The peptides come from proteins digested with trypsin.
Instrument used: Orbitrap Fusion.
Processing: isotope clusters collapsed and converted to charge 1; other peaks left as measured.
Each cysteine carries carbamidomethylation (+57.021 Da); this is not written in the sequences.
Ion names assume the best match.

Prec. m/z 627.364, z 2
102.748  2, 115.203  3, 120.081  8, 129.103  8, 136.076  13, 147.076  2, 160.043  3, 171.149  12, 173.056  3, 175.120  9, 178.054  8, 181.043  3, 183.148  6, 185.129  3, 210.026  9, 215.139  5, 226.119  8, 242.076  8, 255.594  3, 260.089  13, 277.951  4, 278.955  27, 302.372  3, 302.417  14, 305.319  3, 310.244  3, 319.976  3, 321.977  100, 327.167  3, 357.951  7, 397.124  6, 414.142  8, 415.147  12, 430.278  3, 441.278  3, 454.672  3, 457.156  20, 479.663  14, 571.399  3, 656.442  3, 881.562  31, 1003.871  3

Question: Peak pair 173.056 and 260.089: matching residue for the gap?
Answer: The observed gap, 87.033, agrees with the residue mass of serine (S), 87.032.

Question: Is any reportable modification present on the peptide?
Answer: No reportable modification.

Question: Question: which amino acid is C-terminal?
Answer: R, that is, arginine.

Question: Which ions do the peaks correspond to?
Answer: 175.12 (y1) | 430.28 (y4) | 656.44 (y6) | 881.56 (y8) | 441.28 (y8^2+) | 173.06 (b2) | 260.09 (b3) | 242.08 (b3-H2O)

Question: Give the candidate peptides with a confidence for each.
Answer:
* GDSLPQLLALAR | 0.99